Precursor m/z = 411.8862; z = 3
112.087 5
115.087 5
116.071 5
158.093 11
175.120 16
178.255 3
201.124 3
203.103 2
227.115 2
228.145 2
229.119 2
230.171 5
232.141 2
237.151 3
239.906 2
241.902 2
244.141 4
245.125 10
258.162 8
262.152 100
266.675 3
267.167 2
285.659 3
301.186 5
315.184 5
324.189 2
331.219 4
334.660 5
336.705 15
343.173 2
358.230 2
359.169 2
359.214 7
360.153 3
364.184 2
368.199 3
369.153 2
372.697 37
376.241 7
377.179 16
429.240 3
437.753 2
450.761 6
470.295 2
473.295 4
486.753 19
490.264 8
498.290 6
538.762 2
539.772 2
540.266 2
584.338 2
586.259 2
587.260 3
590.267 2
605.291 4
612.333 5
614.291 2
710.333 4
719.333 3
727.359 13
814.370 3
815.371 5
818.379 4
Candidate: [+229.1629]-ERNDLDSR (99%)
Elemental formula: C46[13C]4H85N16[15N]O19
Matched intensity: 70%
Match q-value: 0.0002
Species: Desulfitobacterium hafniense
Measured neutral mass: 1232.637 Da
Residues whose order the peaks leave open: none
Fragment ions:
112.087 5 imm R-NH3
115.087 5 ?
116.071 5 ?
158.093 11 y1-NH3
175.120 16 y1
178.255 3 ?
201.124 3 int DL-CO
203.103 2 ?
227.115 2 ?
228.145 2 ?
229.119 2 int DL
230.171 5 cleaved tag
232.141 2 ?
237.151 3 ?
239.906 2 ?
241.902 2 ?
244.141 4 y2-H2O
245.125 10 y2-NH3
258.162 8 b2^2
262.152 100 y2
266.675 3 ?
267.167 2 ?
285.659 3 ?
301.186 5 ?
315.184 5 b3^2
324.189 2 ?
331.219 4 a1
334.660 5 ?
336.705 15 ?
343.173 2 ?
358.230 2 ?
359.169 2 y3-H2O
359.214 7 b1
360.153 3 y3-NH3
364.184 2 b4-NH3^2
368.199 3 ?
369.153 2 ?
372.697 37 b4^2
376.241 7 ?
377.179 16 y3
429.240 3 b5^2
437.753 2 ?
450.761 6 ?
470.295 2 ?
473.295 4 ?
486.753 19 b6^2
490.264 8 y4
498.290 6 b2-NH3
538.762 2 ?
539.772 2 ?
540.266 2 ?
584.338 2 ?
586.259 2 ?
587.260 3 ?
590.267 2 ?
605.291 4 y5
612.333 5 b3-NH3
614.291 2 ?
710.333 4 ?
719.333 3 y6
727.359 13 b4-NH3
814.370 3 ?
815.371 5 ?
818.379 4 ?

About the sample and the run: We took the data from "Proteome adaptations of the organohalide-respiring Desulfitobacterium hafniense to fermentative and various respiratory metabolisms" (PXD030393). The sample was prepared from Desulfitobacterium hafniense DCB-2. The sample: strain: DCB-2; material: cells; extract: OFF-Gel peptide fraction; fraction: 02. Protease: trypsin. Instrument: Orbitrap Fusion Lumos; fragmentation: HCD.